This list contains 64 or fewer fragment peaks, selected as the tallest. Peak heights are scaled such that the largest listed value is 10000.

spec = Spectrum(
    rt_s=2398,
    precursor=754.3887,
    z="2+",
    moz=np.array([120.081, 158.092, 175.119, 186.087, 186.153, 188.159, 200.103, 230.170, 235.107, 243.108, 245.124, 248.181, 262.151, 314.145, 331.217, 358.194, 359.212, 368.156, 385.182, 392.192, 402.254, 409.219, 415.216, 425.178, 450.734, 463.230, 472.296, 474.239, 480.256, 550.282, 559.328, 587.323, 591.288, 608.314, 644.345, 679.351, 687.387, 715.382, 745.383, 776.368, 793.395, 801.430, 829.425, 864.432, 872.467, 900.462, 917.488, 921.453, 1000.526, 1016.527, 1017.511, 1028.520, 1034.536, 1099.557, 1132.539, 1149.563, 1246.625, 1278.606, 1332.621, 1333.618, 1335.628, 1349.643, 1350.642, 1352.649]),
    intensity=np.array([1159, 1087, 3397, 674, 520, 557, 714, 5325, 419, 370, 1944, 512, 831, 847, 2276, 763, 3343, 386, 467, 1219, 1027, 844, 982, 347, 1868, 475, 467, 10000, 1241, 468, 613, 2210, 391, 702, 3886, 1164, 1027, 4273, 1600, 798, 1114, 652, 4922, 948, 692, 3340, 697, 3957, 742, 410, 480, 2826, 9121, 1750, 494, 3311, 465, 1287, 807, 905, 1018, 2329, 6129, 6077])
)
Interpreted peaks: 175.119 y1, 262.151 y2, 409.219 y3, 480.256 y4, 608.314 y5, 679.351 y6, 793.395 y7, 864.432 y8, 921.453 y9, 1034.536 y10, 1149.563 y11, 359.212 b1, 474.239 b2, 587.323 b3, 644.345 b4, 715.382 b5, 829.425 b6, 900.462 b7, 1028.520 b8, 1099.557 b9, 1246.625 b10, 158.092 y1-NH3, 245.124 y2-NH3, 392.192 y3-NH3, 463.230 y4-NH3, 591.288 y5-NH3, 776.368 y7-NH3, 1016.527 y10-H2O, 1017.511 y10-NH3, 1132.539 y11-NH3, 331.217 a1, 559.328 a3, 687.387 a5, 801.430 a6, 872.467 a7, 1000.526 a8, 745.383 precursor-H2O++, 186.087 AN internal, 200.103 AQ internal, 235.107 FS internal, 243.108 GAN internal, 314.145 NAQ internal, 385.182 ANAQ internal, 120.081 immonium F, 230.170 tag ion
Possible peptides:
1. [TMT6plex]-EDLGANAQAFSR (very high, 99%)
Chemical formula: C61[13C]4H103N18[15N]O22; Error: -0.1 ppm; Explained intensity: 77%; Bonds covered: 11 of 11; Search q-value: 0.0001; Neutral mass: 1506.763 Da; Residues the ladder does not order: none

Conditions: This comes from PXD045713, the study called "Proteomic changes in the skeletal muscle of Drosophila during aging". Origin (species): Drosophila melanogaster. Sample details: run type: fraction series; strain: w1118; material: thorax (skeletal muscle), male; mixed conditions: age 1 week and 8 weeks; fraction: 6. Proteins were digested with trypsin. Spectra were recorded on Orbitrap Fusion using HCD fragmentation.